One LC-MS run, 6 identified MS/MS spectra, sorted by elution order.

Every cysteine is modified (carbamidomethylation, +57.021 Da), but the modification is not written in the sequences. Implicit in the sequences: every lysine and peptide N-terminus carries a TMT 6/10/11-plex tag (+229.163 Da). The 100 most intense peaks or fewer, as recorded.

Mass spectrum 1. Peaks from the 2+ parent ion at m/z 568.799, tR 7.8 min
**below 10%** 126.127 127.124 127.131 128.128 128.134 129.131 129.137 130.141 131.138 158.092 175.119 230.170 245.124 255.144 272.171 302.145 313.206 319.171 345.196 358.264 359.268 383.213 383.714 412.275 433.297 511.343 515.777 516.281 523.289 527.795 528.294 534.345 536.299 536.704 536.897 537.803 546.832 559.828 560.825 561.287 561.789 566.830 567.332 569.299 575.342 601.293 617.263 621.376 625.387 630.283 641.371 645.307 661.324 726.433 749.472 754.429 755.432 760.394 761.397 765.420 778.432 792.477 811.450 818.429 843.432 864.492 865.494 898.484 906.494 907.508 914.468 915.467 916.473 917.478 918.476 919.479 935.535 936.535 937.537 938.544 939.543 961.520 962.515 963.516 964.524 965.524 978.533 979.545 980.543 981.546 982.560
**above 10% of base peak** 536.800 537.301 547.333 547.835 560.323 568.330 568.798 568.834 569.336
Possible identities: {"M[Oxidation]VVNEGSR": "90%"}
Modified residues: oxidation on M1; Matched intensity: 46%; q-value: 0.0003; Protein's organism: Chaetomium thermophilum; Neutral mass: 1135.583 Da; Residues whose order the peaks leave open: N4-E5, G6-S7
What each peak is:
precursor-CH4SO(2+)	536.80
precursor-CH4SO(2+)+i	537.30
precursor(2+)	568.80
precursor(2+)+i	569.30
tag reporter	126.13
tag reporter	127.13
tag reporter	128.13
tag reporter	129.14
tag reporter	128.13
cleaved tag	230.17
tag reporter	127.12
tag reporter	129.13
tag reporter	130.14
tag reporter	131.14
y3	319.17
b5-CH4SO	754.43
y1	175.12
precursor-CH4SO(2+)+2i	537.80
y7	760.39
b4-CH4SO	625.39
b3-CH4SO	511.34
y1-NH3	158.09
y6	661.32
b6-CH4SO	811.45
y7+i	761.40
y2-NH3	245.12
b7-CH4SO	898.48
b2-CH4SO	412.28
b5	818.43
b3	575.34
b5-CH4SO+i	755.43
y3-NH3	302.15

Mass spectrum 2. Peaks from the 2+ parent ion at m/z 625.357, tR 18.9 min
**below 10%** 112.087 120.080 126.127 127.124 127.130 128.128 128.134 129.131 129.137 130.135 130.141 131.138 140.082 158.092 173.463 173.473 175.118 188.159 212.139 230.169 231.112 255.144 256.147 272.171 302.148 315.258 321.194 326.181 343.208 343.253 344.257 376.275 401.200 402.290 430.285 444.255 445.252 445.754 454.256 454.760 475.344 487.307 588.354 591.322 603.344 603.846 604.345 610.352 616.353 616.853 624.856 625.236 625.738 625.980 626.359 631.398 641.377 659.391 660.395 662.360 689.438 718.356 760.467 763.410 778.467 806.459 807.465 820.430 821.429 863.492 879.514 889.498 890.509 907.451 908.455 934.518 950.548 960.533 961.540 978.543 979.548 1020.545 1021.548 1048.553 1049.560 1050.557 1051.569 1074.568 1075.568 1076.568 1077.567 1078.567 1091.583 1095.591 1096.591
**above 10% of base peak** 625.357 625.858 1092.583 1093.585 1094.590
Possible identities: {"LSGTAFTAPR": "99%"}
Modified residues: only the fixed ones; Matched intensity: 73%; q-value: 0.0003; Protein's organism: Chaetomium thermophilum; Neutral mass: 1248.699 Da; Residues whose order the peaks leave open: none
What each peak is:
precursor(2+)	625.36
precursor(2+)+i	625.86
y2-NH3	255.14
cleaved tag	230.17
tag reporter	128.13
tag reporter	128.13
tag reporter	129.13
b5	659.39
b8	978.54
b1	343.25
b6	806.46
precursor-H2O(2+)	616.35
a1	315.26
precursor(2+)+2i	626.36
tag reporter	129.14
tag reporter	127.13
y8	820.43
tag reporter	126.13
tag reporter	131.14
y2	272.17
tag reporter	127.12
b8+i	979.55
tag reporter	130.14
y1	175.12
b8-H2O	960.53
b7-H2O	889.50
immonium F	120.08
b6+i	807.47
b4	588.35
y3-NH3	326.18
precursor-H2O(2+)+i	616.85
b2	430.29
y6	662.36
a8	950.55
b5+i	660.40
y3	343.21
y8+i	821.43
immonium R-NH3	112.09
y7	763.41
b3	487.31
y5	591.32
b8-H2O+i	961.54
b7-H2O+i	890.51
y4	444.26
a6	778.47
y1-NH3	158.09
a5	631.40
a2	402.29
b1+i	344.26
y2-NH3+i	256.15
tag reporter	130.14
b5-H2O	641.38

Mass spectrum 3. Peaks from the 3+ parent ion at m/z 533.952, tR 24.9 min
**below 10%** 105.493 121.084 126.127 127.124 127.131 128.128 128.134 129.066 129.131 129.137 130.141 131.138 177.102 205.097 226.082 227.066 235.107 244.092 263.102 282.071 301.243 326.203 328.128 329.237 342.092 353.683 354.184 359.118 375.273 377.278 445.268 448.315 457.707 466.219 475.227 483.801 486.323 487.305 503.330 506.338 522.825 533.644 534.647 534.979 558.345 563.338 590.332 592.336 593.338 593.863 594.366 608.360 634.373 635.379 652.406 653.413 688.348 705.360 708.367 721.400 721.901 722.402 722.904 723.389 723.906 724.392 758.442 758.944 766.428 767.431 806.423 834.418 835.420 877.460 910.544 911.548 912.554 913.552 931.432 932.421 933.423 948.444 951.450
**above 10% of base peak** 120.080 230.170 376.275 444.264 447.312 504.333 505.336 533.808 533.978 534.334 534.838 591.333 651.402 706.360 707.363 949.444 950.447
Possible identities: {"VDFDQDFGAK": "99%"}
Modified residues: only the fixed ones; Matched intensity: 81%; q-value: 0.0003; Protein's organism: Chaetomium thermophilum; Neutral mass: 1598.834 Da; Residues whose order the peaks leave open: none
What each peak is:
y3	504.33
immonium F	120.08
b6	949.44
b4	706.36
y1	376.28
b3	591.33
b2	444.26
y2	447.31
b6+i	950.45
y3+i	505.34
y4	651.40
b4+i	707.36
cleaved tag	230.17
b3+i	592.34
y5	766.43
tag reporter	127.13
b5	834.42
tag reporter	126.13
b1	329.24
tag reporter	127.12
y4+i	652.41
tag reporter	131.14
tag reporter	130.14
tag reporter	129.14
y1+i	377.28
int DF-CO	235.11
b6+2i	951.45
tag reporter	128.13
tag reporter	128.13
immonium F+i	121.08
tag reporter	129.13
b6-NH3	932.42
b2+i	445.27
int DQ	244.09
y2+i	448.32
int DF	263.10
y5+i	767.43
a3	563.34
b4+2i	708.37
y3+2i	506.34
int FG	205.10
b5+i	835.42
y6-NH3	877.46
b6-NH3+i	933.42
a1	301.24
b6-H2O	931.43
int GA	129.07
a5	806.42
b3+2i	593.34
b4-H2O	688.35
int FG-CO	177.10
y3-H2O	486.32
int DQD	359.12
y3-NH3	487.31
y4+2i	653.41
y4(2+)	326.20
y4-NH3	634.37

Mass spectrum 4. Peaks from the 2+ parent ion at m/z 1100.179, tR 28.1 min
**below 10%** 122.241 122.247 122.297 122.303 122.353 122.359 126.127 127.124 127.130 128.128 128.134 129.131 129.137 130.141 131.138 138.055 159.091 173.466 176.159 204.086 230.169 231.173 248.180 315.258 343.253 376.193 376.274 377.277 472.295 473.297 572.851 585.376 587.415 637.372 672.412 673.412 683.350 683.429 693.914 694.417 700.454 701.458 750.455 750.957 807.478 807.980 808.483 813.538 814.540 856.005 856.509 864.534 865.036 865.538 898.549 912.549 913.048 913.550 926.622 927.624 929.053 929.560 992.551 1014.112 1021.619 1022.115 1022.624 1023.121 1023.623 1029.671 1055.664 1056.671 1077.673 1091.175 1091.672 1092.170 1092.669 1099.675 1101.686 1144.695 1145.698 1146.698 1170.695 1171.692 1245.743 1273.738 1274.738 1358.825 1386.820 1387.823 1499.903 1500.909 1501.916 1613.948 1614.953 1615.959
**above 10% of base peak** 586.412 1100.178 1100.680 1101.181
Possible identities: {"LEISKDELLNPIK": "99%"}
Modified residues: only the fixed ones; Matched intensity: 93%; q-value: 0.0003; Protein's organism: Chaetomium thermophilum; Neutral mass: 2198.343 Da; Residues whose order the peaks leave open: none
What each peak is:
precursor(2+)+i	1100.68
precursor(2+)	1100.18
precursor(2+)+2i	1101.18
y3	586.41
y1	376.27
cleaved tag	230.17
precursor-NH3(2+)	1091.67
tag reporter	126.13
precursor-NH3(2+)+i	1092.17
b10(2+)	807.48
tag reporter	129.14
b10(2+)+i	807.98
tag reporter	127.13
tag reporter	130.14
tag reporter	131.14
b6	1144.70
y4	700.45
b10	1613.95
tag reporter	127.12
tag reporter	128.13
tag reporter	128.13
y3+i	587.42
b10+i	1614.95
tag reporter	129.13
y7	1055.66
b2	472.30
b6+i	1145.70
precursor(2+)+3i	1101.69
precursor-H2O(2+)	1091.18
b8	1386.82
b9	1499.90
b10(2+)+2i	808.48
b7	1273.74
b3	585.38
b12(2+)+i	913.05
y5	813.54
b9+i	1500.91
y4+i	701.46
b8+i	1387.82
precursor-NH3(2+)+2i	1092.67
b7+i	1274.74
b1	343.25
b11(2+)+i	856.51
b10+2i	1615.96
y6	926.62
y8	1170.70
b12(2+)	912.55
y7+i	1056.67
b9(2+)	750.46
y11(2+)	864.53
y1+i	377.28
b11(2+)	856.01
y11(2+)+i	865.04
b5	1029.67
y12(2+)	929.05
b7(2+)	637.37
b2+i	473.30
y5+i	814.54
y12(2+)+i	929.56
b12(2+)+2i	913.55
y11(2+)+2i	865.54
y4-NH3	683.43
b8(2+)	693.91
a1	315.26
b9(2+)+i	750.96
y8+i	1171.69
a8	1358.83
b9+2i	1501.92
y6+i	927.62
b6+2i	1146.70
cleaved tag+i	231.17
b4	672.41
b8(2+)+i	694.42
b6(2+)	572.85
a7	1245.74

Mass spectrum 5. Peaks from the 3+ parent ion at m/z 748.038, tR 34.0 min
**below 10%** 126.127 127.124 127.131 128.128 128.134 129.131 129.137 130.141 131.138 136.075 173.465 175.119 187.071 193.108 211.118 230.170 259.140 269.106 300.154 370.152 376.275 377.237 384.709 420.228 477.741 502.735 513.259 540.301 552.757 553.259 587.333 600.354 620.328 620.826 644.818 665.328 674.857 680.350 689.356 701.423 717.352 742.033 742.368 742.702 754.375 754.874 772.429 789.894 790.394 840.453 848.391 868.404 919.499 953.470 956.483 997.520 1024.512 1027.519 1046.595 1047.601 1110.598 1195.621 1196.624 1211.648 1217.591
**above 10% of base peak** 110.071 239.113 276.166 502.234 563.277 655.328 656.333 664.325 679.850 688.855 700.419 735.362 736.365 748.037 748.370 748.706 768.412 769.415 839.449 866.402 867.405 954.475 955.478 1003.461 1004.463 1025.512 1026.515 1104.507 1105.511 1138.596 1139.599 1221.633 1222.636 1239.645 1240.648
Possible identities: {"FYDLADALTHMATGTETR": "99%"}
Modified residues: only the fixed ones; Matched intensity: 91%; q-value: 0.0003; Protein's organism: Chaetomium thermophilum; Neutral mass: 2241.092 Da; Residues whose order the peaks leave open: G14-E16
What each peak is:
y8	866.40
y7	735.36
b6	954.48
b7	1025.51
immonium H	110.07
y9	1003.46
b3	655.33
precursor(3+)+i	748.37
precursor(3+)	748.04
b4	768.41
y6	664.33
y8+i	867.41
y10	1104.51
b6+i	955.48
y2	276.17
y9(2+)	502.23
b7+i	1026.52
b8	1138.60
b9	1239.65
y7+i	736.37
b9-H2O	1221.63
b5	839.45
y9+i	1004.46
precursor(3+)+2i	748.71
y10+i	1105.51
y5	563.28
b9+i	1240.65
b8+i	1139.60
b3+i	656.33
b9-H2O+i	1222.64
b10(2+)	688.86
b10-H2O(2+)	679.85
int TH	239.11
b4+i	769.42
cleaved tag	230.17
precursor-H2O(3+)+i	742.37
y1	175.12
y9(2+)+i	502.74
b11(2+)	754.38
b10(2+)+i	689.36
int HM	269.11
precursor-H2O(3+)	742.03
y10(2+)	552.76
b1	377.24
b12(2+)	789.89
y6+i	665.33
y12(2+)	644.82
tag reporter	127.13
tag reporter	126.13
tag reporter	127.12
b5+i	840.45
tag reporter	129.14
tag reporter	130.14
b2	540.30
y11	1217.59
int AD	187.07
b10-H2O(2+)+i	680.35
y8+2i	868.40
b11(2+)+i	754.87
immonium Y	136.08
tag reporter	128.13
b12(2+)+i	790.39
tag reporter	131.14
int TH-CO	211.12
int THM	370.15
tag reporter	128.13
precursor-H2O(3+)+2i	742.70
b6+2i	956.48
a8	1110.60
tag reporter	129.13
b7+2i	1027.52
y10(2+)+i	553.26
int DLA	300.15
y7-H2O	717.35
a7	997.52
y2-NH3	259.14
y8-H2O	848.39
a9	1211.65
Further peaks fit a co-eluting peptide: GAAGTIPGLNELFGITTPQR, 3+, precursor 748.08. Ions: b5 587.33, b6 700.42, y7 772.43, y8 919.50

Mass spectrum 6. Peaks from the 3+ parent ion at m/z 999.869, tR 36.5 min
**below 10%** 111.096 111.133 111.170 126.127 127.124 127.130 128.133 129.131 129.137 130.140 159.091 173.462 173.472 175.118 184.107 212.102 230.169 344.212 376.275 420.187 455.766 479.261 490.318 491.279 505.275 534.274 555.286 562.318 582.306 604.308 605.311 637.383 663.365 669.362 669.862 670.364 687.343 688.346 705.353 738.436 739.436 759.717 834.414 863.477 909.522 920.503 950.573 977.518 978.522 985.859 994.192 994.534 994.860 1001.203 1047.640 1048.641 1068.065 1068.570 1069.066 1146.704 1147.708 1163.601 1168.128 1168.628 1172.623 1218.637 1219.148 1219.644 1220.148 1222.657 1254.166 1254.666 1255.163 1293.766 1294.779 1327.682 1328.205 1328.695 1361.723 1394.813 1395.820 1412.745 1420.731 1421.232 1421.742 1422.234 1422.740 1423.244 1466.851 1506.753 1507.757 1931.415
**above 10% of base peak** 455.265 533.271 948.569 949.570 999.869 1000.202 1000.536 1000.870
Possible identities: {"NFATTVGGWVVLADALEDVRVPGPER": "99%"}
Modified residues: only the fixed ones; Matched intensity: 67%; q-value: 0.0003; Protein's organism: Chaetomium thermophilum; Neutral mass: 2996.585 Da; Residues whose order the peaks leave open: T5-V6, L12-D14, A15-D18, V19-R20, P22-E25
What each peak is:
precursor(3+)+i	1000.20
precursor(3+)+2i	1000.54
precursor(3+)	999.87
precursor(3+)+3i	1000.87
y8(2+)	455.27
y12(2+)	669.36
y12(2+)+i	669.86
y8(2+)+i	455.77
precursor-NH3(3+)+i	994.53
b8	977.52
y5	555.29
y1	175.12
b1	344.21
tag reporter	127.13
cleaved tag	230.17
y20(2+)	1068.07
precursor-NH3(3+)	994.19
precursor-NH3(3+)+2i	994.86
y8	909.52
b9	1163.60
y24(2+)+i	1254.67
y24(2+)+2i	1255.16
b3	562.32
y23(2+)+2i	1219.64
y24(2+)	1254.17
tag reporter	126.13
b2	491.28
tag reporter	127.12
tag reporter	129.13
b6	863.48
immonium W	159.09
y20(2+)+2i	1069.07
y12(2+)+2i	670.36
y23(2+)	1218.64
tag reporter	129.14
y22(2+)+i	1168.63
y20(2+)+i	1068.57
b4	663.37
y23(2+)+i	1219.15
y14-NH3	1506.75
tag reporter	128.13
b20(2+)	1172.62
b7	920.50
b8+i	978.52
y14-NH3+i	1507.76
y22(2+)	1168.13
y25(2+)	1327.68
b11	1361.72
tag reporter	130.14
y23(2+)+3i	1220.15

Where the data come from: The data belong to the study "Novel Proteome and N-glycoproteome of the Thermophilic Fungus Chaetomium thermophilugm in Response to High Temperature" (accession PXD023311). The sample originates from Thermochaetoides thermophila. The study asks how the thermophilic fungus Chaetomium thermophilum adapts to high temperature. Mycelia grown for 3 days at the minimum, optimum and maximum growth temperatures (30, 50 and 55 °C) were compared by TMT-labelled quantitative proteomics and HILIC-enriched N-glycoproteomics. Conditions of this sample: strain: CGMCC 3.17990; material: mycelium; medium: CCM medium; time: 3 days growth; temperature: 30, 50 and 55 °C mixed in one TMT set; fraction: 11. Protein cleavage by trypsin. Peptides were fragmented with HCD and the spectra were recorded on Q Exactive Plus.